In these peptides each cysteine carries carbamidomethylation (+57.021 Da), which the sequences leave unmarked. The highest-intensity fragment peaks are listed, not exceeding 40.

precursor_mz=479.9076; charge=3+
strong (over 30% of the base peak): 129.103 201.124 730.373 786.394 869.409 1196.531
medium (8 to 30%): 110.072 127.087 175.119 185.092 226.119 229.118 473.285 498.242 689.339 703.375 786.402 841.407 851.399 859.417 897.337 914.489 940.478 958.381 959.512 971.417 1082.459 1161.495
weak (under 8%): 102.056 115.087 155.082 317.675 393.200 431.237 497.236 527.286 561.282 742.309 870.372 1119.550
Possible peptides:
  LKPQTQEDERHG (prob. 90%)
PTMs: none
Elemental formula: C59H96N20O22
Calculated monoisotopic mass: 1436.7008 Da
Precursor mass error: +0.1 ppm
Intensity explained: 20%
Bonds covered: 5 of 11
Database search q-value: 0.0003
Taxon: Enterobacter cloacae
Peak labels: 498.242 (y4); 742.309 (y6); 870.372 (y7); 971.417 (y8); 1196.531 (y10); 940.478 (b8); 1082.459 (y9-NH3); 102.056 (Imm-E); 110.072 (Imm-H)

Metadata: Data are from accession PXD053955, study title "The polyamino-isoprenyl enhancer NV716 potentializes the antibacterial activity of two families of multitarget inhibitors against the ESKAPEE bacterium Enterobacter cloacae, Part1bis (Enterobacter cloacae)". Species of origin: Enterobacter cloacae. Digestion of the proteins employed trypsin. Which instrument? Q Exactive Plus. These are deconvoluted peaks, so an ion of higher charge, the precursor included, can appear at its 1+ m/z.